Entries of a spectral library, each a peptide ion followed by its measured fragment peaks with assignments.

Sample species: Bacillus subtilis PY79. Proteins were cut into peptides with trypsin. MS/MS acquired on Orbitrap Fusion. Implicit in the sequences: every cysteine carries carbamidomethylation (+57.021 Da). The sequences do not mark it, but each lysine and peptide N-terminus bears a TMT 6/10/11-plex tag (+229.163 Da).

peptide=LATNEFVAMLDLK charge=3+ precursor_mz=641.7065
    m_z:102.06, h:6, assignment:E immonium
    m_z:110.07, h:15
    m_z:120.08, h:50, assignment:F immonium
    m_z:136.08, h:11
    m_z:175.12, h:4
    m_z:176.16, h:5
    m_z:178.23, h:8
    m_z:229.12, h:4
    m_z:230.17, h:47, assignment:whole tag
    m_z:248.18, h:15
    m_z:259.27, h:100
    m_z:317.18, h:8
    m_z:343.26, h:8, assignment:b1
    m_z:376.28, h:55, assignment:y1
    m_z:379.72, h:5
    m_z:414.29, h:5, assignment:b2
    m_z:447.31, h:5
    m_z:457.30, h:5
    m_z:487.31, h:6
    m_z:489.36, h:42, assignment:y2
    m_z:491.30, h:5
    m_z:528.34, h:4
    m_z:557.87, h:5
    m_z:572.40, h:14
    m_z:600.36, h:6
    m_z:600.40, h:5
    m_z:604.39, h:28, assignment:y3
    m_z:622.39, h:6
    m_z:629.38, h:10, assignment:b4
    m_z:636.36, h:5
    m_z:664.34, h:8
    m_z:673.45, h:4
    m_z:679.41, h:5
    m_z:705.38, h:8
    m_z:717.47, h:12, assignment:y4
    m_z:723.39, h:15
    m_z:730.43, h:5, assignment:a5
    m_z:751.46, h:4
    m_z:758.43, h:53, assignment:b5
    m_z:768.49, h:6
    m_z:784.48, h:4
    m_z:848.51, h:6, assignment:y5
    m_z:860.47, h:16
    m_z:862.49, h:7
    m_z:867.55, h:4
    m_z:877.50, h:5, assignment:a6
    m_z:905.50, h:40, assignment:b6
    m_z:919.55, h:9, assignment:y6
    m_z:924.60, h:7
    m_z:951.50, h:27
    m_z:973.56, h:5
    m_z:1004.56, h:9, assignment:b7
    m_z:1022.54, h:10
    m_z:1043.69, h:5
    m_z:1075.60, h:9, assignment:b8
    m_z:1351.74, h:8
    m_z:1454.87, h:6
    m_z:1467.78, h:5
    m_z:1557.86, h:4
    m_z:1585.85, h:10
    m_z:1764.97, h:11
    m_z:1812.98, h:11
    m_z:1880.08, h:7
    m_z:1923.10, h:33, assignment:precursor
Confidence in the match: 99%

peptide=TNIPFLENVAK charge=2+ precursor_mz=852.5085
    m_z:120.08, h:2, assignment:F immonium
    m_z:176.16, h:6
    m_z:178.23, h:6
    m_z:188.16, h:3
    m_z:217.13, h:2
    m_z:221.10, h:2
    m_z:230.17, h:33, assignment:whole tag
    m_z:245.13, h:3
    m_z:248.18, h:8
    m_z:249.10, h:3
    m_z:259.27, h:100
    m_z:303.22, h:3, assignment:a1
    m_z:315.26, h:4
    m_z:331.22, h:6, assignment:b1
    m_z:343.26, h:3
    m_z:376.28, h:12, assignment:y1
    m_z:377.16, h:4
    m_z:417.27, h:4, assignment:a2
    m_z:427.25, h:2, assignment:b2-H2O
    m_z:445.26, h:30, assignment:b2
    m_z:447.31, h:8, assignment:y2
    m_z:463.31, h:4
    m_z:487.26, h:2, assignment:int(PFLE)
    m_z:524.23, h:2
    m_z:530.35, h:24, assignment:a3
    m_z:532.31, h:2
    m_z:546.38, h:3, assignment:y3
    m_z:558.35, h:17, assignment:b3
    m_z:560.31, h:4
    m_z:584.27, h:1
    m_z:601.30, h:2, assignment:int(PFLEN)
    m_z:626.37, h:6
    m_z:655.40, h:1, assignment:b4
    m_z:660.43, h:6, assignment:y4
    m_z:683.38, h:1
    m_z:695.38, h:5
    m_z:700.37, h:3, assignment:int(PFLENV)
    m_z:723.37, h:5
    m_z:739.46, h:4
    m_z:774.47, h:1, assignment:a5
    m_z:789.47, h:4, assignment:y5
    m_z:802.47, h:5, assignment:b5
    m_z:808.46, h:2
    m_z:820.98, h:2
    m_z:836.46, h:5
    m_z:844.00, h:2, assignment:precursor-NH3 2+
    m_z:868.50, h:2
    m_z:902.55, h:4, assignment:y6
    m_z:915.55, h:2, assignment:b6
    m_z:937.50, h:4
    m_z:965.50, h:14
    m_z:981.58, h:2
    m_z:988.56, h:2
    m_z:1044.60, h:5, assignment:b7
    m_z:1049.62, h:2, assignment:y7
    m_z:1078.58, h:6
    m_z:1129.64, h:1, assignment:y8-NH3
    m_z:1146.68, h:26, assignment:y8
    m_z:1158.64, h:5, assignment:b8
    m_z:1241.65, h:2
    m_z:1257.71, h:1, assignment:b9
    m_z:1528.87, h:2
    m_z:1545.86, h:4
    m_z:1546.84, h:6
Confidence in the match: 99%

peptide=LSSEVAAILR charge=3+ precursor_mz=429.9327
    m_z:102.05, h:5, assignment:E immonium
    m_z:115.09, h:4, assignment:int(AA-CO)
    m_z:116.07, h:2
    m_z:143.08, h:2, assignment:int(AA)
    m_z:143.12, h:2, assignment:int(VA-CO)
    m_z:156.11, h:5
    m_z:157.13, h:5, assignment:int(AI-CO)
    m_z:158.09, h:5, assignment:y1-NH3
    m_z:171.11, h:2, assignment:int(VA)
    m_z:175.12, h:21, assignment:y1
    m_z:176.16, h:5
    m_z:183.11, h:2
    m_z:185.13, h:3, assignment:int(AI)
    m_z:199.07, h:2
    m_z:199.18, h:3
    m_z:216.15, h:2
    m_z:230.17, h:28, assignment:whole tag
    m_z:242.15, h:2, assignment:int(VAA)
    m_z:248.18, h:2
    m_z:256.17, h:6, assignment:int(AAI)
    m_z:259.26, h:27
    m_z:271.18, h:16, assignment:y2-NH3
    m_z:273.21, h:2
    m_z:287.19, h:2
    m_z:288.20, h:14, assignment:y2
    m_z:303.22, h:3
    m_z:315.26, h:11, assignment:a1
    m_z:317.20, h:4
    m_z:331.22, h:17
    m_z:343.25, h:26, assignment:b1
    m_z:344.21, h:2
    m_z:345.20, h:3
    m_z:359.21, h:4
    m_z:376.28, h:2
    m_z:384.26, h:3, assignment:y3-NH3
    m_z:386.30, h:2
    m_z:400.28, h:2
    m_z:401.29, h:21, assignment:y3
    m_z:402.26, h:2
    m_z:412.28, h:7, assignment:b2-H2O
    m_z:453.34, h:2
    m_z:455.30, h:2, assignment:y4-NH3
    m_z:472.33, h:43, assignment:y4
    m_z:481.30, h:2
    m_z:487.31, h:3
    m_z:489.32, h:11, assignment:a3
    m_z:499.31, h:20, assignment:b3-H2O
    m_z:517.32, h:30, assignment:b3
    m_z:526.34, h:2, assignment:y5-NH3
    m_z:543.36, h:60, assignment:y5
    m_z:600.36, h:4
    m_z:610.34, h:3
    m_z:616.35, h:2
    m_z:618.37, h:46, assignment:a4
    m_z:628.35, h:10, assignment:b4-H2O
    m_z:633.44, h:2
    m_z:642.43, h:10, assignment:y6
    m_z:645.36, h:2
    m_z:646.36, h:100, assignment:b4
    m_z:689.43, h:4
    m_z:702.46, h:2
    m_z:717.44, h:5, assignment:a5
    m_z:745.43, h:15, assignment:b5
    m_z:816.47, h:4, assignment:b6
Confidence in the match: 99%

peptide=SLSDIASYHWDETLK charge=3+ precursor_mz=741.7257
    m_z:110.07, h:25, assignment:H immonium
    m_z:120.08, h:13
    m_z:136.08, h:10, assignment:Y immonium
    m_z:159.09, h:5, assignment:W immonium
    m_z:175.12, h:2
    m_z:176.16, h:3
    m_z:178.23, h:3
    m_z:188.16, h:3
    m_z:230.11, h:2
    m_z:230.17, h:36, assignment:whole tag
    m_z:248.18, h:24
    m_z:259.27, h:100
    m_z:315.26, h:3
    m_z:317.20, h:2, assignment:b1
    m_z:343.26, h:2
    m_z:376.28, h:26, assignment:y1
    m_z:394.73, h:2
    m_z:400.28, h:4
    m_z:443.76, h:2
    m_z:444.26, h:6
    m_z:473.33, h:2
    m_z:489.36, h:6, assignment:y2
    m_z:505.32, h:6
    m_z:528.34, h:7
    m_z:562.34, h:20
    m_z:567.85, h:2
    m_z:585.36, h:9
    m_z:590.41, h:5, assignment:y3
    m_z:632.35, h:25, assignment:b4
    m_z:668.40, h:2
    m_z:701.44, h:2, assignment:y4-H2O
    m_z:709.41, h:22
    m_z:719.45, h:8, assignment:y4
    m_z:732.39, h:14
    m_z:745.43, h:10, assignment:b5
    m_z:755.43, h:3
    m_z:764.38, h:2
    m_z:779.46, h:2
    m_z:783.45, h:6
    m_z:801.41, h:15
    m_z:816.47, h:15, assignment:b6
    m_z:819.43, h:16
    m_z:822.49, h:11
    m_z:827.58, h:3
    m_z:834.48, h:14, assignment:y5
    m_z:854.45, h:2
    m_z:874.50, h:3
    m_z:885.49, h:17, assignment:b7-H2O
    m_z:902.50, h:2
    m_z:903.50, h:20, assignment:b7
    m_z:920.49, h:3
    m_z:921.56, h:3
    m_z:948.48, h:6
    m_z:966.49, h:8
    m_z:1020.56, h:17, assignment:y6
    m_z:1038.57, h:4, assignment:a8
    m_z:1048.55, h:8, assignment:b8-H2O
    m_z:1053.52, h:3
    m_z:1066.56, h:5, assignment:b8
    m_z:1136.56, h:4
    m_z:1151.69, h:4
    m_z:1157.62, h:3, assignment:y7
    m_z:1237.62, h:2
    m_z:1324.80, h:2
Confidence in the match: 99%